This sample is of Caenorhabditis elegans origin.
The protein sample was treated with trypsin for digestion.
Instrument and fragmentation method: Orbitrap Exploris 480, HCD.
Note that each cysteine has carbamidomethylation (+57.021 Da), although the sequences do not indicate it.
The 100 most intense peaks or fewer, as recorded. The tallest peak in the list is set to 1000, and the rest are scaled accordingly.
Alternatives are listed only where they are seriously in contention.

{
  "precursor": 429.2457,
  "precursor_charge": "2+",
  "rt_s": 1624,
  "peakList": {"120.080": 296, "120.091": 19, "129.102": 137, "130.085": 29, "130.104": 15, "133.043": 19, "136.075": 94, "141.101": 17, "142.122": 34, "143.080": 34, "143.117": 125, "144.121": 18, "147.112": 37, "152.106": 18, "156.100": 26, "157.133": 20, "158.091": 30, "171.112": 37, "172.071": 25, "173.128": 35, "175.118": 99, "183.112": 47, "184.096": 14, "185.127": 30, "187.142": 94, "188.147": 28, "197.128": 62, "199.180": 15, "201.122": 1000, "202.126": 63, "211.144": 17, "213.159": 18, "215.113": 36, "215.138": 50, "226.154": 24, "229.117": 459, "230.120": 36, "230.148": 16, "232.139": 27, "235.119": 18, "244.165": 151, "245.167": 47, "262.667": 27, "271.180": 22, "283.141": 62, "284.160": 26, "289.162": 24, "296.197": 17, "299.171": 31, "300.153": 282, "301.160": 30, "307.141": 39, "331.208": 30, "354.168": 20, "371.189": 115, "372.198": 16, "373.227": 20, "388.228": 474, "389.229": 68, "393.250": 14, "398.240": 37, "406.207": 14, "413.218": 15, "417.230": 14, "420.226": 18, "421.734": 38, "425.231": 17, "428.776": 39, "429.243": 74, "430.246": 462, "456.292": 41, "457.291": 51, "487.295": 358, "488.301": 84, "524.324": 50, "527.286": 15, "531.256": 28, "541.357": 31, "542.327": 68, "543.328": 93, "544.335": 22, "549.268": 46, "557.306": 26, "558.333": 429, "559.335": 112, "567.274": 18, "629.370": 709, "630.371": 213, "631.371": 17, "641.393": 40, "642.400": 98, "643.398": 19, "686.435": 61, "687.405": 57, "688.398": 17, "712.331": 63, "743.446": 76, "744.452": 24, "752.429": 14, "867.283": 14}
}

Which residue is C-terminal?
Arginine, i.e. R.

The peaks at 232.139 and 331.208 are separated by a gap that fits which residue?
It works out to 99.069, which fits valine (V) (residue mass 99.068).

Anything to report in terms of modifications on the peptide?
Negative.

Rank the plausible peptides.
- DLAAVGVGR 99%

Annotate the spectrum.
- a2, 201.122
- y7, 629.370
- y4, 388.228
- b2, 229.117
- y6, 558.333
- y5, 487.295
- b3, 300.153
- y7 13C, 630.371
- AV-CO internal, 143.117
- b4, 371.189
- y6 13C, 559.335
- y1, 175.118
- y5 13C, 488.301
- prec 2+, 429.243
- y4 13C, 389.229
- a2 13C, 202.126
- AV internal, 171.112
- y2-NH3, 215.113
- b2 13C, 230.120
- AA internal, 143.080
- AAVG internal, 299.171
- LA internal, 185.127
- y3, 331.208
- y1-NH3, 158.091
- y2, 232.139
- LA-CO internal, 157.133
- AV-CO internal 13C, 144.121
- y7 13C2, 631.371